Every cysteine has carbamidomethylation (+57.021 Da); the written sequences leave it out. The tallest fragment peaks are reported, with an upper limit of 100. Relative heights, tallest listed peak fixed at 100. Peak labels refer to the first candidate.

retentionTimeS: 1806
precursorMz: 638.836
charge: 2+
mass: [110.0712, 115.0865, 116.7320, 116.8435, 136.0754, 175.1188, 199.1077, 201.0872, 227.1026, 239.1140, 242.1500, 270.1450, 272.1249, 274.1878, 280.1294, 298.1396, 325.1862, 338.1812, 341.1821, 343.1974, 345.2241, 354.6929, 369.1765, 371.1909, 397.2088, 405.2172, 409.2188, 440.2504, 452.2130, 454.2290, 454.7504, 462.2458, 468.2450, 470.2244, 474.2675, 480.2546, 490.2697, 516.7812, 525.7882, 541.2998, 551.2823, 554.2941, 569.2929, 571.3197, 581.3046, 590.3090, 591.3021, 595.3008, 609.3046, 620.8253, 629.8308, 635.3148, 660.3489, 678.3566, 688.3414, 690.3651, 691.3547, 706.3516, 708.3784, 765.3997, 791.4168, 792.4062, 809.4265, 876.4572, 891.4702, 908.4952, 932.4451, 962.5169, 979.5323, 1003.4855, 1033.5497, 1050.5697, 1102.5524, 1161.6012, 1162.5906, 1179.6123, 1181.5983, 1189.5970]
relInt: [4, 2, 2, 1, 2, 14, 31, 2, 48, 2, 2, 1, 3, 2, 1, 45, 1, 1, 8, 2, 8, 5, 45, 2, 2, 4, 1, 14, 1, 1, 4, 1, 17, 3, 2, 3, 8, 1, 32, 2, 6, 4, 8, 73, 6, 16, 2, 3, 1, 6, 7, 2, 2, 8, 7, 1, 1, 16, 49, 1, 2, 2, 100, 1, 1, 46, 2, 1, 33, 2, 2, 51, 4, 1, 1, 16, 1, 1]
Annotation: y1 175.1188 | y2 274.1878 | y3 345.2241 | y4 474.2675 | y5 571.3197 | y6 708.3784 | y6(2+) 354.6929 | y7 809.4265 | y7(2+) 405.2172 | y8 908.4952 | y8(2+) 454.7504 | y9 979.5323 | y9(2+) 490.2697 | y10 1050.5697 | y10(2+) 525.7882 | y11 1179.6123 | y11(2+) 590.3090 | b2 227.1026 | b3 298.1396 | b4 369.1765 | b5 468.2450 | b6 569.2929 | b7 706.3516 | b9 932.4451 | b10 1003.4855 | b11 1102.5524 | y5-NH3 554.2941 | y6-H2O 690.3651 | y6-NH3 691.3547 | y7-H2O 791.4168 | y7-NH3 792.4062 | y8-NH3 891.4702 | y10-NH3 1033.5497 | y10-H2O(2+) 516.7812 | y11-H2O 1161.6012 | y11-NH3 1162.5906 | y11-H2O(2+) 581.3046 | b3-H2O 280.1294 | b6-H2O 551.2823 | b7-H2O 688.3414 | a2 199.1077 | a3 270.1450 | a4 341.1821 | a5 440.2504 | a6 541.2998 | a7 678.3566 | precursor-H2O(2+) 629.8308 | internal EA 201.0872 | internal TH 239.1140 | internal AAV 242.1500 | internal EAA 272.1249 | internal VTH 338.1812 | internal AAVT 343.1974 | internal EAAV 371.1909 | internal PEAV 397.2088 | internal AVTH 409.2188 | imm. H 110.0712
Best hit: PEAAVTHPEAVR
Probability correct: 99%
Other candidates: -
Modified residues: none; Elemental formula: C55H89N17O18; Calculated mass: 1275.6571 Da; Neutral mass: 1275.657 Da

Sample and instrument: Species sampled: Scophthalmus maximus. Recorded for this sample: material: liver lipid droplets; time: 48 hours post-injection; treatment: PBS injection (control). For digestion, trypsin was used. Data were collected with HCD fragmentation on Q Exactive HF.